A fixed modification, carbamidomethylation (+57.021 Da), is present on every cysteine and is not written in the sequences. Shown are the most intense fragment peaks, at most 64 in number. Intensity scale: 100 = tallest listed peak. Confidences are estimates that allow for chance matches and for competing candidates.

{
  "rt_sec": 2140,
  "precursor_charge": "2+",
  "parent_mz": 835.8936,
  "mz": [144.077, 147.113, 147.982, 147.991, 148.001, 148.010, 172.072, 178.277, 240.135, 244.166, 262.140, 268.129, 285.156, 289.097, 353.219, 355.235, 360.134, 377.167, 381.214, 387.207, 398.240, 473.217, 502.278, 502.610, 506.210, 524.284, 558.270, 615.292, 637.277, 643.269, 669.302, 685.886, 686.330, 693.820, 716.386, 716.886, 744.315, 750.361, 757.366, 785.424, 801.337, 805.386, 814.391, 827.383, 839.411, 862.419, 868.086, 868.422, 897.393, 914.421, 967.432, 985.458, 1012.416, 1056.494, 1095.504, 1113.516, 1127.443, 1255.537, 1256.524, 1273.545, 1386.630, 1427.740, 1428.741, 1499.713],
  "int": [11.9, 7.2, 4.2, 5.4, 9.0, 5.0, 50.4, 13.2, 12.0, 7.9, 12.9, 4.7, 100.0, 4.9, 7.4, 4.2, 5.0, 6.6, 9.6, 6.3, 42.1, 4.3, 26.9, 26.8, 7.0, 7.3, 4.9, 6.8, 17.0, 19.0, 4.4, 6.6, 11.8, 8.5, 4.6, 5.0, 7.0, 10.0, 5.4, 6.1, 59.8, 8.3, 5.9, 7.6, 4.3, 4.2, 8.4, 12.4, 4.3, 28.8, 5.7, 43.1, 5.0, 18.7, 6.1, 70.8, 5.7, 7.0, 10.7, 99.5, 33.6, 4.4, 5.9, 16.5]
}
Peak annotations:
m/z 147.113: y1 +K
m/z 262.140: y2 +D
m/z 377.167: y3 +D
m/z 506.210: y4 +E
m/z 643.269: y5 +H
m/z 744.315: y6 +T
m/z 801.337: y7 +G
m/z 914.421: y8 +I
m/z 985.458: y9 +A
m/z 1056.494: y10 +A
m/z 1113.516: y11 +G
m/z 1273.545: y12 +C
m/z 637.277: y12^2
m/z 1386.630: y13 +L
m/z 693.820: y13^2
m/z 1499.713: y14 +L
m/z 750.361: y14^2
m/z 172.072: b1 +(carb)-Q
m/z 285.156: b2 +L
m/z 398.240: b3 +L
m/z 558.270: b4 +C
m/z 615.292: b5 +G
m/z 686.330: b6 +A
m/z 757.366: b7 +A
m/z 897.393: y8-NH3
m/z 1095.504: y11-H2O
m/z 1255.537: y12-H2O
m/z 1256.524: y12-NH3
m/z 268.129: b2-NH3
m/z 381.214: b3-NH3
m/z 669.302: b6-NH3
m/z 144.077: a1
m/z 827.383: precursor-NH3^2
m/z 289.097: int(CGA)
m/z 360.134: int(CGAA)
m/z 387.207: int(LLC)
Assignment: (carb)-QLLCGAAIGTHEDDK
Match confidence: probable, 90%
Modifications: carbamylation on the N-terminus; Chemical formula: C68H111N21O26S; Matched intensity: 77%; Bonds covered: 14 of 14; Residues the ladder does not order: none

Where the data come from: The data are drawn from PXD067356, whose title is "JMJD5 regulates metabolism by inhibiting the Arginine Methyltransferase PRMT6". Species listed for the study: Homo sapiens and Mus musculus. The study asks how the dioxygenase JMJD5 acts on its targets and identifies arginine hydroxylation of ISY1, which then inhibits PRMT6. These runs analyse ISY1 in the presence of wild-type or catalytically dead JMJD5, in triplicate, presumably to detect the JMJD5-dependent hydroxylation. Protein cleavage by trypsin. Measured on Orbitrap Fusion Lumos (HCD).